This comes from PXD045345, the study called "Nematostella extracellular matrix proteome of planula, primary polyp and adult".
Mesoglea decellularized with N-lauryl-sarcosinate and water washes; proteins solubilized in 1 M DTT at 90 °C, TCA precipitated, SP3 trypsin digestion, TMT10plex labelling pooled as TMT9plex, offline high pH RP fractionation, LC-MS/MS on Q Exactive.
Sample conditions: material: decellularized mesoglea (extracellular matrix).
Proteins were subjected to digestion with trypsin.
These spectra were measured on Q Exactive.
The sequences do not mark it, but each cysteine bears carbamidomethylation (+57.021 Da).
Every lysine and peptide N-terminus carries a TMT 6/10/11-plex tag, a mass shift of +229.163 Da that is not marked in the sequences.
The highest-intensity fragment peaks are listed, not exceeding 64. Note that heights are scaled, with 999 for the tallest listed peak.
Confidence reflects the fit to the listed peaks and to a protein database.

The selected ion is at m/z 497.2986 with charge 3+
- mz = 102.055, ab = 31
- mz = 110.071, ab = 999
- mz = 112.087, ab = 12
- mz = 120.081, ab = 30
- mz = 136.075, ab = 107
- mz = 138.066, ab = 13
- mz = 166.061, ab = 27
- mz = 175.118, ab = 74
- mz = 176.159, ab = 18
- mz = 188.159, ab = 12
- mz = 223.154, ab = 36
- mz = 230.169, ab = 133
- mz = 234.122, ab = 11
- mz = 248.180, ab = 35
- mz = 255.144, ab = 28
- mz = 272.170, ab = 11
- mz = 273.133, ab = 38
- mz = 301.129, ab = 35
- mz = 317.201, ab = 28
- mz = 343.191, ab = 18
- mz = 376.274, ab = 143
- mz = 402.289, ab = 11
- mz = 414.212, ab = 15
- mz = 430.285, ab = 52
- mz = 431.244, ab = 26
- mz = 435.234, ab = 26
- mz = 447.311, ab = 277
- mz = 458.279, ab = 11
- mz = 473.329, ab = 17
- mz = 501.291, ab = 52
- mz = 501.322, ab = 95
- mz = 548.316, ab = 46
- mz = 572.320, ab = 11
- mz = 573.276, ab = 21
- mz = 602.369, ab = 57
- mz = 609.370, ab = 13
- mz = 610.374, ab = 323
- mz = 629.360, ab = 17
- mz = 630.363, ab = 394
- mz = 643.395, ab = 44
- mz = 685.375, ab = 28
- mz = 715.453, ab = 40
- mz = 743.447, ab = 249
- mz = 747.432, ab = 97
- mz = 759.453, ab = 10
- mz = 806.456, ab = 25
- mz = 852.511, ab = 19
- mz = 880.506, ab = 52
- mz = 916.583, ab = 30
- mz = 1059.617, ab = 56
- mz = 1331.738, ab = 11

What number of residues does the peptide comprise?
Its length is 9 residues.

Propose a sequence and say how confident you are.
SLAELHYAK 99%

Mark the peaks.
102.06: Imm-E
110.07: Imm-H
136.08: Imm-Y
230.17: tag ion
273.13: internal HY-CO
301.13: internal HY
317.20: b1+
376.27: y1+
402.29: a2+
414.21: internal LHY
430.29: b2+
447.31: y2+
473.33: a3+
501.32: b3+
602.37: a4+
610.37: y3+
630.36: b4+
715.45: a5+
743.45: b5+
747.43: y4+
852.51: a6+
880.51: b6+

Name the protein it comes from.
EDRF1 TPR repeats region domain-containing protein (NEMVEDRAFT_v1g30728, A7RIB1), residues 379 to 387.